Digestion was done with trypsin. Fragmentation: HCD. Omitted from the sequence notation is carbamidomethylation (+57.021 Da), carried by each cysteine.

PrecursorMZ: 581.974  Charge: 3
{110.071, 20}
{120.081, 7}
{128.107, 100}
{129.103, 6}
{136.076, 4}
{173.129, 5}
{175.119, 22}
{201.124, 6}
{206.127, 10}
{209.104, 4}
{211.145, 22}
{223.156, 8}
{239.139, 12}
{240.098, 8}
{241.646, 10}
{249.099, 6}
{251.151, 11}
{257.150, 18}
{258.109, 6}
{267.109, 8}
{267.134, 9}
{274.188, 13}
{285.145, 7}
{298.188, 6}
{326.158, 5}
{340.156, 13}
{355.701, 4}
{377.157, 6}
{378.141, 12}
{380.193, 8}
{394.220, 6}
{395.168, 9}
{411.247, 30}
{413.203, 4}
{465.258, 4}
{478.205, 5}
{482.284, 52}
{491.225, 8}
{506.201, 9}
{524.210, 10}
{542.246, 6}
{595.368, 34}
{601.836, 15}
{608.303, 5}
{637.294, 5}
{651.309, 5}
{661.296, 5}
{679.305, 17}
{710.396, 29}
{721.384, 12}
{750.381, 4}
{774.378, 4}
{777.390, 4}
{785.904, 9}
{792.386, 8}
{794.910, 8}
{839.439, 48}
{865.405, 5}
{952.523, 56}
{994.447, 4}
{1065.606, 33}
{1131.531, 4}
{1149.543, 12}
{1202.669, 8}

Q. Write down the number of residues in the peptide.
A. It has 14 residues.

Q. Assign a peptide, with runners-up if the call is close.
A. (+42.01)-LEQEHLLEDIAHVR (very high)

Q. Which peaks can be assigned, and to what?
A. 110.07 imm H | 128.11 a1 | 175.12 y1 | 206.13 y3(2+) | 209.10 int AH | 223.16 int HL-CO | 240.10 int EQ-H2O | 241.65 y4(2+) | 249.10 int EH-H2O | 251.15 int HL | 257.15 a2 | 258.11 int EQ | 267.11 int EH | 267.13 b2-H2O | 274.19 y2 | 285.15 b2 | 298.19 y5(2+) | 340.16 b5(2+) | 355.70 y6(2+) | 377.16 int QEH-H2O | 380.19 int EHL | 394.22 y3-NH3 | 395.17 int QEH | 411.25 y3 | 413.20 b3 | 465.26 y4-NH3 | 482.28 y4 | 524.21 int EQEH | 542.25 b4 | 595.37 y5 | 601.84 y10(2+) | 651.31 a5 | 661.30 b5-H2O | 679.31 b5 | 710.40 y6 | 721.38 y12-H2O(2+) | 774.38 b6-H2O | 785.90 y13-H2O(2+) | 792.39 b6 | 794.91 y13(2+) | 839.44 y7 | 952.52 y8 | 1065.61 y9 | 1131.53 b9-H2O | 1149.54 b9 | 1202.67 y10

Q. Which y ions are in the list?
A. y1, y2, y3, y4, y5, y6, y7, y8, y9, y10 and y13.

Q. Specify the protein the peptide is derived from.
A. Neurofilament heavy polypeptide (NEFH, P12036), residues 169 to 182.

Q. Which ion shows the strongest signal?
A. That's a1 at m/z 128.107, in other words the first residue (L), charge 1+, minus CO.

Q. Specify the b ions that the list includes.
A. b2, b3, b4, b5, b6 and b9.